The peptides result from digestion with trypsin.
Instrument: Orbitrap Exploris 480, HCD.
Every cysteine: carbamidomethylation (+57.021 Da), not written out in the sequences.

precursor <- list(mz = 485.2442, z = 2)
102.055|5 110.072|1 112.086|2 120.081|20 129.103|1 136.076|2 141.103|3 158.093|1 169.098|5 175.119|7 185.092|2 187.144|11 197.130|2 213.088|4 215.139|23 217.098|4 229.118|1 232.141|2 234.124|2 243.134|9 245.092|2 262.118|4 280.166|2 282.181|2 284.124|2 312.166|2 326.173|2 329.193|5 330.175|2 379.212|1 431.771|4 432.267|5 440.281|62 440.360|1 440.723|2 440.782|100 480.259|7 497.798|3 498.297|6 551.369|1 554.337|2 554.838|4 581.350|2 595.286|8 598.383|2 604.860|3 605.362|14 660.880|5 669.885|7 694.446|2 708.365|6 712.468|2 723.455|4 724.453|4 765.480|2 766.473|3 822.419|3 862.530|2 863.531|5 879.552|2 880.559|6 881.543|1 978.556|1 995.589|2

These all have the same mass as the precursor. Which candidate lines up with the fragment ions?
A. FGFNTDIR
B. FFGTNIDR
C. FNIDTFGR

C = FNIDTFGR. Matched ions (b and y): 2 for A, 2 for B and 8 for C.

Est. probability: 0.99
Fragment annotation: 112.086 imm R-17, 120.081 imm F, 158.093 y1-17, 175.119 y1, 232.141 y2, 234.124 a2, 245.092 b2-17, 262.118 b2, 379.212 y3, 480.259 y4, 595.286 y5, 708.365 y6, 822.419 y7